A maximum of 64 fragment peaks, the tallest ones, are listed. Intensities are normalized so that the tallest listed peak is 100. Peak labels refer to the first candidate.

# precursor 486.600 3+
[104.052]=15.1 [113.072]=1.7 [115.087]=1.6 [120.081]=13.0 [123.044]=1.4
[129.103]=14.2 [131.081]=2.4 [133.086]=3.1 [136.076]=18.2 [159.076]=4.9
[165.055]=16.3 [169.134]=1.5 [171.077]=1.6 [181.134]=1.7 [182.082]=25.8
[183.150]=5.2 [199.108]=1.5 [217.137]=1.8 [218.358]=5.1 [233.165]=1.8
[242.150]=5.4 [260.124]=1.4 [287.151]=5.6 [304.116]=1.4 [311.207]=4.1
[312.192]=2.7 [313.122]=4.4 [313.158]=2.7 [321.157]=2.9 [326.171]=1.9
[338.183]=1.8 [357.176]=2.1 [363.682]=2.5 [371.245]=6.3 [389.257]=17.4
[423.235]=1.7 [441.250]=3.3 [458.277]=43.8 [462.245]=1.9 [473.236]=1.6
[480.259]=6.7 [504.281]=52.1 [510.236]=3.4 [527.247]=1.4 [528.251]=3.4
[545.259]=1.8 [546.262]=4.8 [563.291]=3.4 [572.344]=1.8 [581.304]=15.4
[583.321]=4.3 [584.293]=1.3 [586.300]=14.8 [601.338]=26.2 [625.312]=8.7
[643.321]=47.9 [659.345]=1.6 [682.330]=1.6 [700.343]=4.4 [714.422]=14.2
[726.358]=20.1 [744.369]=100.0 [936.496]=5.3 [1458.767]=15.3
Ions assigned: imm F at 120.081 | int TG-CO at 131.081 | imm Y at 136.076 | int TG at 159.076 | y1 at 182.082 | int TGT at 260.124 | int PIT at 312.192 | y5-H2O++ at 313.158 | y2-NH3 at 321.157 | int LDP at 326.171 | y2 at 338.183 | y6-H2O++ at 363.682 | b3-H2O at 371.245 | b3 at 389.257 | int GTFR at 462.245 | b4 at 504.281 | b5-H2O at 583.321 | y4 at 586.300 | b5 at 601.338 | y5-H2O at 625.312 | y5 at 643.321 | b6 at 714.422 | y6-H2O at 726.358 | y6 at 744.369 | y8-H2O at 936.496
Hits:
1) KFLDPITGTFRY [99%]
Modifications: none | Share of listed intensity explained: 65% | Bonds covered: 8 of 11 | Source protein: Ubiquitin carboxyl-terminal hydrolase 8 (USP8, P40818) | Protein positions: 657-668 | Order not shown by the fragments: K1-L3, T9-F10

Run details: Sample: Homo sapiens. Sample conditions: extract: MHC class I immunoprecipitated peptides. Which protease was used? None; the peptides were measured undigested. The experiment used orbitrap as its mass spectrometer.